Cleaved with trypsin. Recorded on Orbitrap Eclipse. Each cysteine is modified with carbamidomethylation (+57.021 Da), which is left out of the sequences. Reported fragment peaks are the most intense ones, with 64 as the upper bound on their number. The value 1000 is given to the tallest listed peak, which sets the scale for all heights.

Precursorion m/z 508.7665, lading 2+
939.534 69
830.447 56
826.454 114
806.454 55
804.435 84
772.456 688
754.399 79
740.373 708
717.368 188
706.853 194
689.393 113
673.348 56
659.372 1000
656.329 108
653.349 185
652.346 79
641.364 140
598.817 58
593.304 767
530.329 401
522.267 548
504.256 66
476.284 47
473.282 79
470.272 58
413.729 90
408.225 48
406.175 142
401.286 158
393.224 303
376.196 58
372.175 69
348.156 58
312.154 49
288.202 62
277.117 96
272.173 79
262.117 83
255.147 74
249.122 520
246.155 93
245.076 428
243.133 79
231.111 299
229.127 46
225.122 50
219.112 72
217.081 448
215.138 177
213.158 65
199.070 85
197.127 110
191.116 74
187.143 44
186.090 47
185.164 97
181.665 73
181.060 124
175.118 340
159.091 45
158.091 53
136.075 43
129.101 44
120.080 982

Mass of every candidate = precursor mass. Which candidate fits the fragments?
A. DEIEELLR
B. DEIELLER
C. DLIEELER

Choose A, DEIEELLR. For the b and y ions, the match counts are 7 for A, 5 for B and 1 for C.

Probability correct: 99%
Peak labels:
y(1)	175.118
y(2)	288.202
y(3)	401.286
y(4)	530.329
y(5)	659.372
y(6)	772.456
b(2)	245.076
y(1)-NH3	158.091
y(5)-H2O	641.364
a(2)	217.081
int(EIE)	372.175
Probably mixed in: EFFAEFAR (2+, m/z 508.75): y(2) 246.155, b(2) 277.117, y(3) 393.224, y(4) 522.267, y(5) 593.304, y(6) 740.373